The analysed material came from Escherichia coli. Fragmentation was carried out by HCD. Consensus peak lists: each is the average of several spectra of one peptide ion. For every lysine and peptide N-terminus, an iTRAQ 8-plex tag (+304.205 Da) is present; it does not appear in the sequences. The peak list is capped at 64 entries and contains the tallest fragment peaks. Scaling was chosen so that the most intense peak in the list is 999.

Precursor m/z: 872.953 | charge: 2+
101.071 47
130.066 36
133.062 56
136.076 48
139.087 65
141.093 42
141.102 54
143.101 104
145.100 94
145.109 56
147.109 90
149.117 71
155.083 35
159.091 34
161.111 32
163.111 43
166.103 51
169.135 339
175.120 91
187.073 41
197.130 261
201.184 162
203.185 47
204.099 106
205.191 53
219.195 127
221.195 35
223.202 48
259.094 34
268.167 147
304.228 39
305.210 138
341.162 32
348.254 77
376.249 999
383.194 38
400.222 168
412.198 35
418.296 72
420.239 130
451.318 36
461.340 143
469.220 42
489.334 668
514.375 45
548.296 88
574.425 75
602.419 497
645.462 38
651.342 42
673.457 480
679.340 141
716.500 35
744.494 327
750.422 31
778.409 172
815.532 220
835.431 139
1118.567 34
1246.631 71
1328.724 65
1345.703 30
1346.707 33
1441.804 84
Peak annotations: {"101.071": "imm Q", "133.062": "y1", "159.091": "imm W", "187.073": "y2-NH3", "204.099": "y2", "305.210": "tag ion", "383.194": "y4-NH3", "400.222": "y4", "420.239": "b1", "548.296": "b2", "651.342": "a3", "679.340": "b3", "750.422": "a4", "778.409": "b4", "835.431": "b5", "1118.567": "b7", "1246.631": "b8", "1345.703": "b9", "1346.707": "b9 M+1"}
Likeliest peptide: DQMVGPWQVPVAN - secure, 99%
Mods: only the fixed ones
Elemental formula: C71[13C]7H121N20[15N]O22S
Monoisotopic mass: 1743.8921 Da
Explained intensity: 20%
Backbone bonds with an ion: 10 of 12
Species: Escherichia coli
Stretches of unproven order: P6-W7, P10-V11